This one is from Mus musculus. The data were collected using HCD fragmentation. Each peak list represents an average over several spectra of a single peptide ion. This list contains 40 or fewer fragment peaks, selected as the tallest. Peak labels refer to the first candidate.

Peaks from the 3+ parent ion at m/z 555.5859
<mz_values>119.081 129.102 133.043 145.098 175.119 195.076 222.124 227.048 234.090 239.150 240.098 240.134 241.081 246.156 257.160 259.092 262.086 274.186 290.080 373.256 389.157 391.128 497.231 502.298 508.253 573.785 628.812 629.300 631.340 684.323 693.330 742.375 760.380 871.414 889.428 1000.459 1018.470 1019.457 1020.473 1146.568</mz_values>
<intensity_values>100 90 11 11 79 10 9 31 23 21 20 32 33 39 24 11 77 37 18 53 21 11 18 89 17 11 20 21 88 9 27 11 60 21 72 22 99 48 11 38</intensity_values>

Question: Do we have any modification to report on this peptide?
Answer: Yes, it bears carbamidomethylation on C2.

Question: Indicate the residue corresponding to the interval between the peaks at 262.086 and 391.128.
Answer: Taking the difference yields 129.042, in agreement with glutamate (E), residue mass 129.043.

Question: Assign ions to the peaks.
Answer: y1 +R = 175.119; y2 +V = 274.186; y3 +V = 373.256; y4 +E = 502.298; y5 +E = 631.340; y6 +E = 760.380; y7 +E = 889.428; y8 +E = 1018.470; y9 +K = 1146.568; y9^2 = 573.785; b2 +TC[Carbamidomethyl] = 262.086; b3 +E = 391.128; y2-NH3 = 257.160; y6-H2O = 742.375; y7-H2O = 871.414; y8-H2O = 1000.459; y10-H2O^2 = 628.812; y10-NH3^2 = 629.300; y11-H2O^2 = 693.330; a2 = 234.090; internal-EE-H2O = 241.081; internal-EE = 259.092; internal-C[Carbamidomethyl]E = 290.080; immonium C(cam) = 133.043; y8 M+1 = 1019.457; y8 M+2 = 1020.473

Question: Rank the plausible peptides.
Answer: TC[Carbamidomethyl]EQKEEEEEVVR
Probability correct: 0.99

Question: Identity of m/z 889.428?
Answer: m/z 889.428 corresponds to y7, i.e. the last 7 residues (EEEEVVR), charge 1+.

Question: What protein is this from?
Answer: Apolipoprotein B receptor (Apobr, Q8VBT6), residues 166 to 178.

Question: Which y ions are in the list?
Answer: y1, y2, y3, y4, y5, y6, y7, y8 and y9.

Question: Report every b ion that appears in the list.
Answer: b2 and b3.